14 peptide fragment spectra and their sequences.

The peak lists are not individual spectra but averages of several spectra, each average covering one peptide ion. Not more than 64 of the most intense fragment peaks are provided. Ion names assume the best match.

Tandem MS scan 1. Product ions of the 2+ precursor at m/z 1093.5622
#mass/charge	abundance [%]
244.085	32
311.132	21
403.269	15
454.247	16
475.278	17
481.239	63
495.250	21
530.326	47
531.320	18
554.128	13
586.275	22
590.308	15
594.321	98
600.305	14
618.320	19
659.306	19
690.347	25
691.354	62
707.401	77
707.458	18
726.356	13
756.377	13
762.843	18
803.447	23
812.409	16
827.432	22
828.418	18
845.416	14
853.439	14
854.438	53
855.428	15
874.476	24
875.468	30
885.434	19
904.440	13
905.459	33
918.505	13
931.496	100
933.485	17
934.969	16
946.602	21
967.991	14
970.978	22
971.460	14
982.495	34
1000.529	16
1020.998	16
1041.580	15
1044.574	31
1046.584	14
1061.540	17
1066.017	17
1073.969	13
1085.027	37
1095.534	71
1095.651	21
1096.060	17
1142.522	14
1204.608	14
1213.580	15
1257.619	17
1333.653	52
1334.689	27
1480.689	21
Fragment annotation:
m/z 530.33: y6
m/z 690.35: y7
m/z 803.45: y8
m/z 874.48: y9
m/z 931.50: y10
m/z 1044.57: y11
m/z 1204.61: y12
m/z 853.44: y16^2
m/z 934.97: y17^2
m/z 481.24: b4
m/z 594.32: b5
m/z 707.40: b6
m/z 854.44: b7
m/z 982.50: b8
m/z 1142.52: b9
m/z 918.51: b8-CH4SO
m/z 1061.54: precursor-CH4SO^2
m/z 1085.03: precursor-NH3^2
m/z 311.13: FY internal
m/z 531.32: y6 isotope
m/z 855.43: b7 isotope
Interpretation: AVFYIIM(ox)QC(cam)LGAIC(cam)GAGVVK
Match probability: 0.99
Backbone bonds with an ion: 12 of 19

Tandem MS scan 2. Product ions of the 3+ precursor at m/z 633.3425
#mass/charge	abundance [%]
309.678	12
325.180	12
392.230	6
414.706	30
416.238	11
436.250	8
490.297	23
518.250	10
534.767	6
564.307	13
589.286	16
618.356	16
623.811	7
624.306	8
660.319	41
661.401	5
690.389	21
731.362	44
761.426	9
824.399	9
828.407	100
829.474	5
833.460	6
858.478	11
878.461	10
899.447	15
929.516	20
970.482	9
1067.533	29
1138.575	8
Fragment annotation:
m/z 518.25: y4
m/z 589.29: y5
m/z 660.32: y6
m/z 731.36: y7
m/z 828.41: y8
m/z 414.71: y8^2
m/z 899.45: y9
m/z 970.48: y10
m/z 1067.53: y11
m/z 1138.58: y12
m/z 878.46: y18^2
m/z 436.25: b5
m/z 325.18: PVQ internal
m/z 490.30: PPVPV internal
m/z 564.31: PVQAPA internal
m/z 618.36: PPVPVQ internal
Interpretation: AAPPVPVQAPAAPAAADEVR
Match probability: 0.99
Backbone bonds with an ion: 11 of 19

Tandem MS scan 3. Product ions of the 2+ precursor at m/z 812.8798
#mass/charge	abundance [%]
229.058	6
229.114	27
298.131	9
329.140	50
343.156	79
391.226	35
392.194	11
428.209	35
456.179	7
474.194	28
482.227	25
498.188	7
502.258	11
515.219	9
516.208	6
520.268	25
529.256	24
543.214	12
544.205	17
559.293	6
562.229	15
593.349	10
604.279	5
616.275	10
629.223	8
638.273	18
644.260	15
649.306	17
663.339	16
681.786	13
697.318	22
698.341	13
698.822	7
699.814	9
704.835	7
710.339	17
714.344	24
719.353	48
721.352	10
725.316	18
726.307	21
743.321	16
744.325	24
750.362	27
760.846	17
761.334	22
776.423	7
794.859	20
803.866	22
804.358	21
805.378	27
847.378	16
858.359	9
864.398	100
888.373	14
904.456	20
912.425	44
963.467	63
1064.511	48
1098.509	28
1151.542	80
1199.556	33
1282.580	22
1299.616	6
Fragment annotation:
m/z 391.23: y3
m/z 520.27: y4
m/z 649.31: y5
m/z 750.36: y6
m/z 864.40: y7
m/z 963.47: y8
m/z 482.23: y8^2
m/z 1064.51: y9
m/z 1151.54: y10
m/z 1282.58: y11
m/z 698.82: y12^2
m/z 229.11: b2
m/z 343.16: b3
m/z 474.19: b4
m/z 761.33: b7
m/z 502.26: y4-H2O
m/z 847.38: y7-NH3
m/z 456.18: b4-H2O
m/z 543.21: b5-H2O
m/z 544.21: b5-NH3
m/z 644.26: b6-H2O
m/z 743.32: b7-H2O
m/z 744.33: b7-NH3
m/z 858.36: b8-NH3
m/z 803.87: precursor-H2O^2
m/z 804.36: precursor-NH3^2
Interpretation: DLNMSTVNTEEPFK
Match probability: 0.99
Backbone bonds with an ion: 10 of 13

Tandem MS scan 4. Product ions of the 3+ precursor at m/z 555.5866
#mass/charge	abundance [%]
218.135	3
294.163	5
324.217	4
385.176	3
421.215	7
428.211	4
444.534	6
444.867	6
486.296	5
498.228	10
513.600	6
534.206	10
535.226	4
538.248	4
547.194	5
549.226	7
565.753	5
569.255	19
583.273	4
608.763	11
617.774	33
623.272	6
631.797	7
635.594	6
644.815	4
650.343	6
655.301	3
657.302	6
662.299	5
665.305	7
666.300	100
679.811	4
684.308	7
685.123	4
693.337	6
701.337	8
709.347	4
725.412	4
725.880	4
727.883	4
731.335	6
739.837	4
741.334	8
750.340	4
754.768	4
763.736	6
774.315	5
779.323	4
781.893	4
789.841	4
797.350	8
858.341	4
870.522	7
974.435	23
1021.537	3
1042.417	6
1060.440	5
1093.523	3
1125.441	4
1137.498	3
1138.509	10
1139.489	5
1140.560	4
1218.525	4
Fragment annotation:
m/z 701.34: y5
m/z 974.44: y8
m/z 1137.50: y9
m/z 569.26: y9^2
m/z 617.77: y10^2
m/z 666.30: y11^2
m/z 444.53: y11^3
m/z 739.84: y12^2
m/z 797.35: y13^2
m/z 294.16: y2-H2O
m/z 684.31: y5-NH3
m/z 608.76: y10-H2O^2
m/z 657.30: y11-H2O^2
m/z 731.34: y12-NH3^2
m/z 444.87: y11^3 isotope
Interpretation: ADFPPYGTDFQNHR
Match probability: 0.99
Backbone bonds with an ion: 7 of 13

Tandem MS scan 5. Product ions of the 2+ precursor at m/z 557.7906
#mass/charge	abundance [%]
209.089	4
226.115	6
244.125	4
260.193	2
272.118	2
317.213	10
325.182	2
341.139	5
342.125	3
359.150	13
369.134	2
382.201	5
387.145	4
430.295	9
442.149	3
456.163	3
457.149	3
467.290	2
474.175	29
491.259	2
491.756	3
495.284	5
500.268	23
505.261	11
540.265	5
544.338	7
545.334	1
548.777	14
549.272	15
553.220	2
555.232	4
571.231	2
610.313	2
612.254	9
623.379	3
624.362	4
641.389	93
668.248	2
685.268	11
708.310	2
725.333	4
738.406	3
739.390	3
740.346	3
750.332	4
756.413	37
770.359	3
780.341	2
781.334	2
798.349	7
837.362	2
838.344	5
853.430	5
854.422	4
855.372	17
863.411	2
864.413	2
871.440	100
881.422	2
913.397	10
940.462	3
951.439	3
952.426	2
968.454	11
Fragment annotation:
m/z 260.19: y2
m/z 317.21: y3
m/z 430.30: y4
m/z 544.34: y5
m/z 641.39: y6
m/z 756.41: y7
m/z 871.44: y8
m/z 500.27: y9^2
m/z 244.13: b2
m/z 359.15: b3
m/z 474.18: b4
m/z 571.23: b5
m/z 685.27: b6
m/z 798.35: b7
m/z 855.37: b8
m/z 968.45: b9
m/z 624.36: y6-NH3
m/z 738.41: y7-H2O
m/z 739.39: y7-NH3
m/z 853.43: y8-H2O
m/z 491.26: y9-H2O^2
m/z 491.76: y9-NH3^2
m/z 226.12: b2-H2O
m/z 341.14: b3-H2O
m/z 342.13: b3-NH3
m/z 456.16: b4-H2O
m/z 457.15: b4-NH3
m/z 553.22: b5-H2O
m/z 668.25: b6-NH3
m/z 780.34: b7-H2O
m/z 837.36: b8-H2O
m/z 838.34: b8-NH3
m/z 770.36: a7
m/z 940.46: a9
m/z 548.78: precursor-H2O^2
m/z 549.27: precursor-NH3^2
m/z 325.18: PNL internal
m/z 382.20: PNLG internal
m/z 442.15: DDPN internal
m/z 495.28: PNLGI internal
m/z 545.33: y5 isotope
m/z 854.42: y8-H2O isotope
Interpretation: DKDDPNLGIK
Match probability: 0.99
Backbone bonds with an ion: 9 of 9

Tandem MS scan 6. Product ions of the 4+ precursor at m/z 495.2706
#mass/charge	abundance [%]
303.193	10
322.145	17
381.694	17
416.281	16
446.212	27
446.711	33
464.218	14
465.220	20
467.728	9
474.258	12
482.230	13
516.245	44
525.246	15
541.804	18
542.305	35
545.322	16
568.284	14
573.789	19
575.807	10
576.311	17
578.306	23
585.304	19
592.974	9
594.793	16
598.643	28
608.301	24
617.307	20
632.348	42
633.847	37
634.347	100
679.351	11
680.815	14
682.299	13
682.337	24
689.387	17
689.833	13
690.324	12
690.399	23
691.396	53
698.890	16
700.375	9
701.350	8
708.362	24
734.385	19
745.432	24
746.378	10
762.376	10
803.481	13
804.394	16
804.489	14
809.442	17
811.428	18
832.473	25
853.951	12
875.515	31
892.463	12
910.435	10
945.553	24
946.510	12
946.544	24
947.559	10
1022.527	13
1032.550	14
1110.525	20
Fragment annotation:
m/z 303.19: y3
m/z 416.28: y4
m/z 545.32: y5
m/z 632.35: y6
m/z 745.43: y7
m/z 832.47: y8
m/z 1032.55: y10
m/z 585.30: y11^2
m/z 853.95: y16^2
m/z 598.64: y17^3
m/z 446.21: b5
m/z 809.44: b8
m/z 946.51: b9
m/z 573.79: b11^2
m/z 617.31: b12^2
m/z 576.31: y11-H2O^2
m/z 689.39: y13-H2O^2
m/z 608.30: b12-H2O^2
m/z 708.36: b14-H2O^2
Interpretation: ALSSSHLLHEASLSELVGK
Match probability: 0.99
Backbone bonds with an ion: 11 of 18

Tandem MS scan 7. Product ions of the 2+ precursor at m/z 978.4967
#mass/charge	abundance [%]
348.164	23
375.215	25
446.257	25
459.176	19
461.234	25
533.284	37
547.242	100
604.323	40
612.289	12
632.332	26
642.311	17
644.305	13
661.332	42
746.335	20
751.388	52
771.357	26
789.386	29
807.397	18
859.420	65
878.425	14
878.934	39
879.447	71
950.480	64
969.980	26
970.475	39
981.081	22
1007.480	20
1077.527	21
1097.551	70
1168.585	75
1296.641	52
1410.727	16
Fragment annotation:
m/z 375.22: y3
m/z 446.26: y4
m/z 533.28: y5
m/z 604.32: y6
m/z 751.39: y7
m/z 879.45: y8
m/z 950.48: y9
m/z 1097.55: y10
m/z 1168.59: y11
m/z 1296.64: y12
m/z 878.93: y16^2
m/z 547.24: b5
m/z 859.42: b8
m/z 1077.53: b10
m/z 642.31: b6-H2O
m/z 771.36: b7-NH3
m/z 969.98: precursor-NH3^2
m/z 461.23: FAEL internal
m/z 970.48: precursor-NH3^2 isotope
Interpretation: AQFAELQAFAQFASALDK
Match probability: 0.99
Backbone bonds with an ion: 12 of 17; From protein: ATP synthase subunit alpha, chloroplastic (atpA, P05022); Taxon: Zea mays

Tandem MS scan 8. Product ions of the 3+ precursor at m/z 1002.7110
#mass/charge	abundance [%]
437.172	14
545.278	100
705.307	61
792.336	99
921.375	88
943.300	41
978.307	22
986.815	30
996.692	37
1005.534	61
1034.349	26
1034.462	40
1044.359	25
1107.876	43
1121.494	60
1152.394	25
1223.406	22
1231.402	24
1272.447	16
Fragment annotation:
m/z 545.28: y4
m/z 705.31: y5
m/z 792.34: y6
m/z 921.38: y7
m/z 1034.46: y8
m/z 1121.49: y9
m/z 943.30: b16^2
m/z 986.82: b17^2
m/z 1107.88: b19^2
m/z 1231.40: b21^2
m/z 978.31: b17-NH3^2
m/z 1034.35: b18-H2O^2
m/z 996.69: precursor-H2O^3
Interpretation: DMAFGC(cam)GHQTC(cam)C(cam)DC(cam)GQSLESC(cam)PIC(cam)R
Match probability: 0.90
Backbone bonds with an ion: 6 of 24

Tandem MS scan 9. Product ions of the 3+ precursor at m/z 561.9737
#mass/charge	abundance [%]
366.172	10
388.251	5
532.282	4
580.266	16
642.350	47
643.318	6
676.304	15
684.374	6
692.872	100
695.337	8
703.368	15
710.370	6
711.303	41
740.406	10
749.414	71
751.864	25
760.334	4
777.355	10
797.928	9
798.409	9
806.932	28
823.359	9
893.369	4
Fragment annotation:
m/z 388.25: y3
m/z 703.37: y5
m/z 642.35: y10^2
m/z 692.87: y11^2
m/z 749.41: y12^2
m/z 806.93: y13^2
m/z 740.41: y12-H2O^2
m/z 797.93: y13-H2O^2
m/z 798.41: y13-NH3^2
Interpretation: ADLTVRPLDEWQLK
Match probability: 0.90
Backbone bonds with an ion: 6 of 13

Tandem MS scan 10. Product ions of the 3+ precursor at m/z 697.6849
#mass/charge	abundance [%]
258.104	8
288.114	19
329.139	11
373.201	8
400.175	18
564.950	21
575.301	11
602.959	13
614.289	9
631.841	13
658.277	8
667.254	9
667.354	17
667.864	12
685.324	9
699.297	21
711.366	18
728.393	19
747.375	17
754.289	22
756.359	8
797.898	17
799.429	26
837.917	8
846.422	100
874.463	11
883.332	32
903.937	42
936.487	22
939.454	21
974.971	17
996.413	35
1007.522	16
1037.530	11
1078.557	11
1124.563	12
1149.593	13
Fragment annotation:
m/z 728.39: y7
m/z 799.43: y8
m/z 936.49: y9
m/z 1007.52: y10
m/z 1078.56: y11
m/z 1149.59: y12
m/z 575.30: y12^2
m/z 631.84: y13^2
m/z 667.35: y14^2
m/z 747.38: y15^2
m/z 797.90: y16^2
m/z 846.42: y17^2
m/z 903.94: y18^2
m/z 939.45: y19^2
m/z 974.97: y20^2
m/z 400.18: b5
m/z 711.37: y7-NH3
m/z 258.10: AAD internal
m/z 329.14: AAAD internal
m/z 614.29: PTC(cam)ALA internal
m/z 667.86: y14^2 isotope
Interpretation: AAAADPTC(cam)ALAAAHAAQSVAPR
Match probability: 0.99
Backbone bonds with an ion: 14 of 21

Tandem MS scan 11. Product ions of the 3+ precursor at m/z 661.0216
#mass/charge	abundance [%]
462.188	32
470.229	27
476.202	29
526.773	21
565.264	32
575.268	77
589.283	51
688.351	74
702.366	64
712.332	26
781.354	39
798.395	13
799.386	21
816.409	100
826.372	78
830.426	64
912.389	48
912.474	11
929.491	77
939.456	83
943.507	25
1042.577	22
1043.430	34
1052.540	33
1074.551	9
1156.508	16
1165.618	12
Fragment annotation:
m/z 462.19: y4
m/z 575.27: y5
m/z 688.35: y6
m/z 816.41: y7
m/z 929.49: y8
m/z 1042.58: y9
m/z 565.26: b5
m/z 712.33: b6
m/z 826.37: b7
m/z 939.46: b8
m/z 470.23: b8^2
m/z 1052.54: b9
m/z 526.77: b9^2
m/z 1165.62: b10
m/z 798.40: y7-H2O
m/z 799.39: y7-NH3
m/z 912.47: y8-NH3
Interpretation: AHQEVFNILLQLLDDGR
Match probability: 0.99
Backbone bonds with an ion: 9 of 16

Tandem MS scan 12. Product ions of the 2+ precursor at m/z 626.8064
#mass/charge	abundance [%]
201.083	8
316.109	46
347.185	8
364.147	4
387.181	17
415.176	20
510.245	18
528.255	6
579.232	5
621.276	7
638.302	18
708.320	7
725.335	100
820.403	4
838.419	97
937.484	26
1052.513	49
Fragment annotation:
m/z 347.19: y3
m/z 510.25: y4
m/z 638.30: y5
m/z 725.34: y6
m/z 838.42: y7
m/z 937.48: y8
m/z 1052.51: y9
m/z 201.08: b2
m/z 316.11: b3
m/z 415.18: b4
m/z 528.26: b5
m/z 621.28: y5-NH3
m/z 708.32: y6-NH3
m/z 820.40: y7-H2O
m/z 387.18: a4
m/z 364.15: YAE internal
Interpretation: AEDVLSQYAEK
Match probability: 0.99
Backbone bonds with an ion: 7 of 10

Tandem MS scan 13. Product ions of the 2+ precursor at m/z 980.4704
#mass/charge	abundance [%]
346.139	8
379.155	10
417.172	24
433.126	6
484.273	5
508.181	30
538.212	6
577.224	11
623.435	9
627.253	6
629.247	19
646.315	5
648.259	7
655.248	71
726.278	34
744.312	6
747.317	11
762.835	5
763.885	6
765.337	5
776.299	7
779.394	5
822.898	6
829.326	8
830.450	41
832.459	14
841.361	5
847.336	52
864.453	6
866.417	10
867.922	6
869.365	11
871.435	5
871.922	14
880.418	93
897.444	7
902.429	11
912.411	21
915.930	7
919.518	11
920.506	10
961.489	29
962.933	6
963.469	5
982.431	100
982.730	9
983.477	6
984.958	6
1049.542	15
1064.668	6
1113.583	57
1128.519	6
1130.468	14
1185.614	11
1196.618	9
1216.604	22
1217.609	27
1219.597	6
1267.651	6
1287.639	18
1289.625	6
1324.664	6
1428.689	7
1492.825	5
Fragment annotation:
m/z 830.45: y8
m/z 1113.58: y10
m/z 1428.69: y13
m/z 880.42: y16^2
m/z 776.30: b7
m/z 847.34: b8
m/z 1130.47: b10
m/z 629.25: b6-H2O
m/z 829.33: b8-H2O
m/z 484.27: PTLTA internal
Interpretation: AEPSFDEAPWPTLTAEAK
Match probability: 0.90
Backbone bonds with an ion: 5 of 17

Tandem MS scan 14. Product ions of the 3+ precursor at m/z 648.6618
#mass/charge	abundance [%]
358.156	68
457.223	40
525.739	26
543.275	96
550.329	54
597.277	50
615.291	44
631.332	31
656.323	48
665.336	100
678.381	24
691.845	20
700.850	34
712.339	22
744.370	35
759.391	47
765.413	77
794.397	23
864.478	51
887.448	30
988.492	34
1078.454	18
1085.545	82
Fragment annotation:
m/z 631.33: y5
m/z 759.39: y6
m/z 887.45: y7
m/z 988.49: y8
m/z 1085.55: y9
m/z 543.28: y9^2
m/z 665.34: y11^2
m/z 700.85: y12^2
m/z 744.37: y13^2
m/z 358.16: b3
m/z 457.22: b4
m/z 615.29: b6
m/z 712.34: b7
m/z 656.32: y11-H2O^2
m/z 691.85: y12-H2O^2
m/z 597.28: b6-H2O
Interpretation: DIEVSAPFPTQQQQEVK
Match probability: 0.99
Backbone bonds with an ion: 10 of 16

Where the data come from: Species: Zea mays. Fragmentation technique: CID.